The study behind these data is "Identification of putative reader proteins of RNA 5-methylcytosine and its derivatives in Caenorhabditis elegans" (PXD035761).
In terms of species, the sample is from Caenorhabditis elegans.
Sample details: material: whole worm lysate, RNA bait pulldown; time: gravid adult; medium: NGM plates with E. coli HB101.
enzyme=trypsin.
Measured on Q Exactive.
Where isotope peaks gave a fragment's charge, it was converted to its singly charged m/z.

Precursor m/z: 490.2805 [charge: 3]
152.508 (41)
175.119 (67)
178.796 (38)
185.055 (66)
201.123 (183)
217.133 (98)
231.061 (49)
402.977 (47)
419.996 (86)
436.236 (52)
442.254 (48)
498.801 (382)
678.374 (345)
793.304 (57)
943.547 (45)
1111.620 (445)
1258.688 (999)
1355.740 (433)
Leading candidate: IPFDLLNDRPIR (99%)
Mods: none
Elemental formula: C67H109N19O18
Theoretical neutral mass: 1467.8198 Da
Precursor error: -0.1 ppm
Bond coverage: 6 of 11
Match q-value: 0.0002
Source protein: Mediator of RNA polymerase II transcription subunit 13 (let-19, Q93442)
Residues: 2341-2352
Observed mass: 1467.820 Da
Order taken from the database: L6-I11
Ions assigned: 175.119 -> y1, 442.254 -> y7++, 498.801 -> y8++, 678.374 -> y11++, 1111.620 -> y9, 1258.688 -> y10, 1355.740 -> y11